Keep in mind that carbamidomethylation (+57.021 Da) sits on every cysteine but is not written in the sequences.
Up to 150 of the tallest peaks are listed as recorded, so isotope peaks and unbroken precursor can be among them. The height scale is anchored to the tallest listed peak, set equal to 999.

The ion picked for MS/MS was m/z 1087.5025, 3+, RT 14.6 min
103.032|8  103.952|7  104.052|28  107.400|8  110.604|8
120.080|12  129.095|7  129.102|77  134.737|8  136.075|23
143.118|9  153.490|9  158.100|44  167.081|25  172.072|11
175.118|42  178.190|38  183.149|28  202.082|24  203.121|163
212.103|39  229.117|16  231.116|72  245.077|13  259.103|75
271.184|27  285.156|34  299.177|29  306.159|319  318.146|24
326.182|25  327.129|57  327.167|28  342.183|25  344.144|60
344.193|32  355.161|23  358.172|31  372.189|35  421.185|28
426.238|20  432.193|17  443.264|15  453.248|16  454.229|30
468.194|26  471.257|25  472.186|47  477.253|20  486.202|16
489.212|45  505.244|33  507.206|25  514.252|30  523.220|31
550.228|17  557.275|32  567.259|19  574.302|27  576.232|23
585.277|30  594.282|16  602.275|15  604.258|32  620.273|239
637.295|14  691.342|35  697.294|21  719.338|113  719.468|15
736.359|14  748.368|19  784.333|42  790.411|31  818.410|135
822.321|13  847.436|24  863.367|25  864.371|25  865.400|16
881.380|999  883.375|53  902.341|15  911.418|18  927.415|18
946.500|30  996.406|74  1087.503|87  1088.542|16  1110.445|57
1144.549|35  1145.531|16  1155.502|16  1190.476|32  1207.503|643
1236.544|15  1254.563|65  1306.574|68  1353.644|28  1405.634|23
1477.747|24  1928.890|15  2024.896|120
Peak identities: 175.118 -> y1 +R, 306.159 -> y2 +M, 421.185 -> y3 +D, 550.228 -> y4 +E, 697.294 -> y5 +F, 784.333 -> y6 +S, 881.380 -> y7 +P, 996.406 -> y8 +D, 1110.445 -> y9 +N, 1207.503 -> y10 +P, 604.258 -> y10++, 1306.574 -> y11 +V, 1405.634 -> y12 +V, 2024.896 -> y17, 231.116 -> b2 +MV, 318.146 -> b3 +S, 432.193 -> b4 +N, 489.212 -> b5 +G, 863.367 -> y7-H2O, 1190.476 -> y10-NH3, 472.186 -> b5-NH3, 585.277 -> b6-NH3, 927.415 -> b9-H2O, 203.121 -> a2, 1087.503 -> p+++, 172.072 -> NG internal, 202.082 -> SN internal, 212.103 -> PN internal, 229.117 -> VE internal, 245.077 -> ED internal, 259.103 -> SNG internal, 285.156 -> NGI internal, 327.129 -> PND internal, 342.183 -> PPF internal, 344.144 -> VED internal, 358.172 -> VSNG internal, 372.189 -> SNGI internal, 505.244 -> PPFY internal, 507.206 -> VEDY internal, 523.220 -> PFYD internal, 576.232 -> PSFED internal, 620.273 -> PPFYD internal, 719.338 -> PPFYDV internal, 104.052 -> immonium M, 120.080 -> immonium F, 136.075 -> immonium Y, 864.371 -> y7-H2O iso1
Proposed sequence: MVSNGIVEDYKPPFYDVVPNDPSFEDMR - 0.99
Calculated monoisotopic mass: 3259.4842 Da
Intensity explained: 74%
Stretches of unproven order: M1-V2, I6-K11, P12-D16

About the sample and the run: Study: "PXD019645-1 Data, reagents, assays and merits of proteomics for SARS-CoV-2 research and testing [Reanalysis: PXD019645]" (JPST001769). Enzymatic digestion was performed using trypsin. MS used: Orbitrap Fusion Lumos.